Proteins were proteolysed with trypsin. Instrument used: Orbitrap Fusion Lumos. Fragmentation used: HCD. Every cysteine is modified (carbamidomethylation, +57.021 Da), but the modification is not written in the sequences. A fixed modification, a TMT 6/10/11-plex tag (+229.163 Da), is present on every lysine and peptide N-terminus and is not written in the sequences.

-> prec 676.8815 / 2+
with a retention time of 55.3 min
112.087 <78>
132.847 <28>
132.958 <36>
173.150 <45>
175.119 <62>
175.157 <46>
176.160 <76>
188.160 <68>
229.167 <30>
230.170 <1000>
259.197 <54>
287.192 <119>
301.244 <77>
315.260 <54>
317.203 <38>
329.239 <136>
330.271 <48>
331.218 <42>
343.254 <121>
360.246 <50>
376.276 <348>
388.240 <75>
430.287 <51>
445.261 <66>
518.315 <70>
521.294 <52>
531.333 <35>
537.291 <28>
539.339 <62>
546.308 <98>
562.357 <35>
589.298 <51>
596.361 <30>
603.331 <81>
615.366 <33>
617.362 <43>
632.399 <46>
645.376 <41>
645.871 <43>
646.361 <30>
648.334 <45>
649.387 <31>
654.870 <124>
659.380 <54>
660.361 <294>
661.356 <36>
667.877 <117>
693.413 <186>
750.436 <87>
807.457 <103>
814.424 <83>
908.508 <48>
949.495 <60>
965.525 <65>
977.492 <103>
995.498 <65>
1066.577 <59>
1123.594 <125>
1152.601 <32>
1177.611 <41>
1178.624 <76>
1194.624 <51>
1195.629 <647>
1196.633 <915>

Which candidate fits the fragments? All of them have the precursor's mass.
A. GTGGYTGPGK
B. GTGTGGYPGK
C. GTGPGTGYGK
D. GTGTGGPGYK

Choice D (GTGTGGPGYK).

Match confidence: high
Matched peaks:
m/z 230.17: tag ion
m/z 259.20: a1
m/z 287.19: b1
m/z 360.25: a2
m/z 376.28: y1
m/z 388.24: b2
m/z 445.26: b3
m/z 518.32: a4
m/z 539.34: y2
m/z 546.31: b4
m/z 596.36: y3
m/z 603.33: b5
m/z 667.88: prec-H2O++
m/z 693.41: y4
m/z 750.44: y5
m/z 807.46: y6
m/z 814.42: b8
m/z 908.51: y7
m/z 949.50: a9
m/z 965.53: y8
m/z 977.49: b9
m/z 1066.58: y9